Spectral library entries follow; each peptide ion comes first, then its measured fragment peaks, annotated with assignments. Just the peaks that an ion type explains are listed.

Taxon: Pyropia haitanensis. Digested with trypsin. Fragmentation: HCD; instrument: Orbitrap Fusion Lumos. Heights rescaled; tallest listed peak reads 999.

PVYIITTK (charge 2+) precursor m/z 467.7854
169.13, 999 = a(2)
738.43, 656 = y(6)
197.13, 484 = b(2)
349.21, 349 = y(3)
837.50, 304 = y(7)
462.29, 247 = y(4)
147.11, 212 = y(1)
129.10, 180 = y(1)-H2O
360.19, 179 = b(3)
248.16, 119 = y(2)
473.27, 114 = b(4)
136.08, 104 = Y immonium
130.09, 71 = y(1)-NH3
ID confidence: confident, 99%